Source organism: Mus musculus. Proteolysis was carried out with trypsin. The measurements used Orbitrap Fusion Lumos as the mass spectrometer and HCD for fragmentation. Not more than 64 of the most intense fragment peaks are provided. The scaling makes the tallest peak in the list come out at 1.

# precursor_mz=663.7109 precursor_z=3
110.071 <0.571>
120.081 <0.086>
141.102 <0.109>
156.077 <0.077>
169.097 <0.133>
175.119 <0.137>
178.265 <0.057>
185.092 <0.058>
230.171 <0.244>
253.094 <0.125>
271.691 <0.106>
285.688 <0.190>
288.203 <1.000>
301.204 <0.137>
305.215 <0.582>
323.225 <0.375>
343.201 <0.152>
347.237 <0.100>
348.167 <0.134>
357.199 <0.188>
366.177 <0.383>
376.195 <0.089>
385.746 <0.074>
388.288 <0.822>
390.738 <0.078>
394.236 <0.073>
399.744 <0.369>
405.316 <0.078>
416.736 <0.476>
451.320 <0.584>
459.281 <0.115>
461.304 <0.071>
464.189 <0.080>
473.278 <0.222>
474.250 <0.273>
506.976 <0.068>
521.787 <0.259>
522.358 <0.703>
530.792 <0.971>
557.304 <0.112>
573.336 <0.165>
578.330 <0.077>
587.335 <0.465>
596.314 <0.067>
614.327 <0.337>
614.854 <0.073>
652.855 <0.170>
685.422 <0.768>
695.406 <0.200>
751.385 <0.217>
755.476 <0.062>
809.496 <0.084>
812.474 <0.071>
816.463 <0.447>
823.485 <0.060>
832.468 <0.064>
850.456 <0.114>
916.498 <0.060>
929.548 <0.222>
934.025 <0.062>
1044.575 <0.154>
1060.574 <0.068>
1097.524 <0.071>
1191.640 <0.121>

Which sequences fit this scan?
LDHK(+304.21)FDLMYAK(+304.21) 99%

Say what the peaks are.
110.07 imm. H; 120.08 imm. F; 253.09 DH internal; 305.22 cleaved tag; 348.17 b(3)-H2O; 366.18 b(3); 390.74 b(4)-H2O++; 399.74 b(4)++; 451.32 y(1); 473.28 b(5)++; 521.79 b(6)-H2O++; 522.36 y(2); 530.79 b(6)++; 578.33 b(7)-H2O++; 587.34 b(7)++; 652.86 b(8)++; 685.42 y(3); 695.41 K(+304.21)FD internal; 812.47 y(8)++; 816.46 y(4); 832.47 DHK(+304.21)F internal; 929.55 y(5); 1044.58 y(6); 1060.57 b(6); 1191.64 y(7)

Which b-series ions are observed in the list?
b3, b4, b5, b6, b7 and b8.

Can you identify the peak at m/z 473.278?
It is b(5)++ at m/z 473.278: the first 5 residues (LDHKF), charge 2+.